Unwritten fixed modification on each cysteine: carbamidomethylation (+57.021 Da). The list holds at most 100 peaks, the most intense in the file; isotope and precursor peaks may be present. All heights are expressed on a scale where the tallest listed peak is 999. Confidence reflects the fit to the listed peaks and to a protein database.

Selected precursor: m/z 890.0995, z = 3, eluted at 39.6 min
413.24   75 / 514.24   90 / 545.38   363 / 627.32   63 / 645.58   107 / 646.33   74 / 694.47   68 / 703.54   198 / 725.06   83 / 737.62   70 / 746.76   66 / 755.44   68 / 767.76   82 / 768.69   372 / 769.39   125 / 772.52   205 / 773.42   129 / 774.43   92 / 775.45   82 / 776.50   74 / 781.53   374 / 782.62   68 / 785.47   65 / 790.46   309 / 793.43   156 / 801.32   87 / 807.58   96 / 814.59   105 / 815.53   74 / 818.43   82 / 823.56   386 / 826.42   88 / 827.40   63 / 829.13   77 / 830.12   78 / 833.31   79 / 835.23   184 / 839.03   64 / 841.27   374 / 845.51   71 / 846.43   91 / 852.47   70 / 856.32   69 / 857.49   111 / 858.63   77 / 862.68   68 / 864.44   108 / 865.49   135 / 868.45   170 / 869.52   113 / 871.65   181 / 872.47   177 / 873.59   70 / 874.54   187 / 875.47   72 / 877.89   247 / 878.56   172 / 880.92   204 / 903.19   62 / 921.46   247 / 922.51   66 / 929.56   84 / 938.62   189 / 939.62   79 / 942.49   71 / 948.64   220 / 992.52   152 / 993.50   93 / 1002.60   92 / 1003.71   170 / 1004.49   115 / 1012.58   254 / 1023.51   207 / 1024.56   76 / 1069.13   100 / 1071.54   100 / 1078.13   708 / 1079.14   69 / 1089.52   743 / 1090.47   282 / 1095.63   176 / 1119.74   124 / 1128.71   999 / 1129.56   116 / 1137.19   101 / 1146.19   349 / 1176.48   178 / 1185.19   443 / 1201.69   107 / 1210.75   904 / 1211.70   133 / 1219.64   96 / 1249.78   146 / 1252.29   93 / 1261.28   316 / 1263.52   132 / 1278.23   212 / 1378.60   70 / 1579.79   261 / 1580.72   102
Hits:
1) LGELTMQLHPVADSSPAGAKWTETE (99%)
Chemical formula: C116H182N30O40S | Error: -3.1 ppm | Bond coverage: 22 of 24 | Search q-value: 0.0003 | Observed mass: 2667.277 Da | Peptide ends: one end was not made by the enzyme
Ions assigned: y6+ 793.43 | y7+ 864.44 | y8+ 921.46 | y9+ 992.52 | y10+ 1089.52 | y10++ 545.38 | y11+ 1176.48 | y12+ 1263.52 | y13+ 1378.60 | y16++ 823.56 | y18++ 948.64 | y19++ 1012.58 | y20++ 1078.13 | y21++ 1128.71 | y22++ 1185.19 | y23++ 1249.78 | y24++ 1278.23 | y24+++ 852.47 | b4+ 413.24 | b5+ 514.24 | b9+ 1023.51 | b11+ 1219.64 | b13++ 703.54 | b15+ 1579.79 | b15++ 790.46 | b16++ 839.03 | b17++ 874.54 | b18++ 903.19 | b19++ 938.62 | b20++ 1002.60 | b21++ 1095.63 | b22++ 1146.19 | b23++ 1210.75 | b23+++ 807.58 | b24++ 1261.28 | b24+++ 841.27 | y10-H2O+ 1071.54 | b6-H2O+ 627.32 | b7-H2O+ 755.44 | b8-H2O+ 868.45 | b13-H2O++ 694.47 | b15-H2O++ 781.53 | b16-H2O++ 830.12 | b17-H2O++ 865.49 | b19-H2O++ 929.56 | b22-H2O++ 1137.19 | b24-H2O++ 1252.29 | b11-H2O+ or b23-H2O++ 1201.69 | b8-H2O+ iso1 869.52 | y8+ iso1 922.51 | y9+ iso1 993.50 | b9+ iso1 1024.56 | y10+ iso1 1090.47 | b15+ iso1 1580.72

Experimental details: Sample details: run type: standard; material: synthetic tryptic peptide pool. Note that the data were acquired on Orbitrap Fusion ETD with CID fragmentation. Fragment tolerance: 0.5 m/z. The peptides are synthetic standards.